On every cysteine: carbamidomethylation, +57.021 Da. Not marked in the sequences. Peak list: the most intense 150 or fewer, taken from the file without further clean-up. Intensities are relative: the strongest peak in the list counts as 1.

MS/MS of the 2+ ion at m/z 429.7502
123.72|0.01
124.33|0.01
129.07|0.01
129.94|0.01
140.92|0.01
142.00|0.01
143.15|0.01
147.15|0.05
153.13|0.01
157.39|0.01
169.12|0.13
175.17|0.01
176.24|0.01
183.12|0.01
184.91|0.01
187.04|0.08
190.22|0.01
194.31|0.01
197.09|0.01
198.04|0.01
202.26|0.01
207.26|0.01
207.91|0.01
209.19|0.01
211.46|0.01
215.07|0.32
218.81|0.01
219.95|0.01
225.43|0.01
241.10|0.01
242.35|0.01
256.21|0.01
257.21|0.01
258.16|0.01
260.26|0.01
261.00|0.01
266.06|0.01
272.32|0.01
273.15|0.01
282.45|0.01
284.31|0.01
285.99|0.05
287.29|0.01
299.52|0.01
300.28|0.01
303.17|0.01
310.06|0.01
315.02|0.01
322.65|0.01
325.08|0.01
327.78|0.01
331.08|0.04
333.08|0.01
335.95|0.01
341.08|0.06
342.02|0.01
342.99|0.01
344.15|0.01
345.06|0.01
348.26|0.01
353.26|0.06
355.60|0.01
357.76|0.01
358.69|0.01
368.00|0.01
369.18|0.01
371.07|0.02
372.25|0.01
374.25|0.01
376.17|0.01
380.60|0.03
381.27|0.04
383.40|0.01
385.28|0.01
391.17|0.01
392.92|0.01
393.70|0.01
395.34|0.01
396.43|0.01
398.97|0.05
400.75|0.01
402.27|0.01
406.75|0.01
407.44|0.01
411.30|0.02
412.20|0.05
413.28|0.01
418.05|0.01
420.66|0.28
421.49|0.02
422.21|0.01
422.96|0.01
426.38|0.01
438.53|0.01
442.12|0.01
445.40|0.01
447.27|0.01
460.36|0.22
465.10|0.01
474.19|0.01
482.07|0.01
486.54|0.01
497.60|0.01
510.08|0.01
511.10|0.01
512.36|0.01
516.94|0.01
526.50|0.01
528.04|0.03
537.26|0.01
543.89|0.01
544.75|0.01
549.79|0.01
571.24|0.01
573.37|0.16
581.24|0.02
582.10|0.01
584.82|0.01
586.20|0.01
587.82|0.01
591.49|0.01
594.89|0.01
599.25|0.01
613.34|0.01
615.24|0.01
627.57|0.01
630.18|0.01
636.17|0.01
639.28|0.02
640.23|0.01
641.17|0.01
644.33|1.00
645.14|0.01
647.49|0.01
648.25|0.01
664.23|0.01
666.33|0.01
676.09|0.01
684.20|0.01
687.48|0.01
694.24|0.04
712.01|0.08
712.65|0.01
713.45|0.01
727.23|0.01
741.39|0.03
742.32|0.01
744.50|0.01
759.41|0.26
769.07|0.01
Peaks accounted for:
147.15: y1
331.08: y3
460.36: y4
573.37: y5
644.33: y6
759.41: y7
215.07: b2
285.99: b3
398.97: b4
528.04: b5
741.39: y7-18
381.27: b4-18
694.24: b7-18
187.04: a2
420.66: prec-18^2
645.14: y6 iso1
742.32: y7-18 iso1
Candidates, best first:
1. VDALEAIK (prob. 99%)
Modifications: none
Molecular formula: C38H67N9O13
Mass error: +0.0 ppm
Share of listed intensity explained: 73%
Bonds covered: 6 of 7
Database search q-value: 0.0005
Precursor neutral mass: 857.486 Da
Stretches of unproven order: A6-I7

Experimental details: Origin (species): Oryza sativa. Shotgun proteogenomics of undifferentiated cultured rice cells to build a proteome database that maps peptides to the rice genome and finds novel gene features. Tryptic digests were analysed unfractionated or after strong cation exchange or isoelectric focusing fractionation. The protease used was trypsin. Instrument = LTQ Orbitrap. The fragment scans are low resolution (about ±0.5 m/z).